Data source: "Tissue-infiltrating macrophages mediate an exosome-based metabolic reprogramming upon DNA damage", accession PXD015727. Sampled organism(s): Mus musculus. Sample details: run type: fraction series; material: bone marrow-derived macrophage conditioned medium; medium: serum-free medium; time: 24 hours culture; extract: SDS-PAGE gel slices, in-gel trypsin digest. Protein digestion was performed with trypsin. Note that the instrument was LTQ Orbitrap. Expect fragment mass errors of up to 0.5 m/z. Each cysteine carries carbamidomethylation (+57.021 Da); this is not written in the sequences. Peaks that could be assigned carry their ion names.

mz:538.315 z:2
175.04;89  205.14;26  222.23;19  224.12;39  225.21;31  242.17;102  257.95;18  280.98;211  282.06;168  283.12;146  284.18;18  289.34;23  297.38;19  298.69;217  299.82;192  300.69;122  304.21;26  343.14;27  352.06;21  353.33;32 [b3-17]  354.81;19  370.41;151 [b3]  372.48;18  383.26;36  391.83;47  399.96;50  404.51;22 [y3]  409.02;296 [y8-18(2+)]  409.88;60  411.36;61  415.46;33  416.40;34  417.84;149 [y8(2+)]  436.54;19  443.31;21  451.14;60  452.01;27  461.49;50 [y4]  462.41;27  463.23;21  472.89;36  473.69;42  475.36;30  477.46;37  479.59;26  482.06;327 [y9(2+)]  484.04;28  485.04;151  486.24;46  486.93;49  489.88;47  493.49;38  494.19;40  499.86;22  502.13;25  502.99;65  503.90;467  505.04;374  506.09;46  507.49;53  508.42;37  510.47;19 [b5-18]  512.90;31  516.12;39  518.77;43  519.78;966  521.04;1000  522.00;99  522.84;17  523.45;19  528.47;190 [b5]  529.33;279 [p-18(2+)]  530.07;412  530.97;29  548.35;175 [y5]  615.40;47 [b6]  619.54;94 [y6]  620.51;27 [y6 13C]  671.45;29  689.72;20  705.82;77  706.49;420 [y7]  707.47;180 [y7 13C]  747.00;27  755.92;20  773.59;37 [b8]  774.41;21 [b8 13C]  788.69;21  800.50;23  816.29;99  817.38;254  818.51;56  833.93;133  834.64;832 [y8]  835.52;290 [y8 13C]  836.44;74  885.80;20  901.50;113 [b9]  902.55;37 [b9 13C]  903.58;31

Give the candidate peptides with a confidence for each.
IKQSASGTKR, almost certain

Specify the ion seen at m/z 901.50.
The peak at m/z 901.50 is assigned to b9, which represents the first 9 residues (IKQSASGTK), charge 1+.

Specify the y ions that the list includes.
y3, y4, y5, y6, y7, y8 and y9.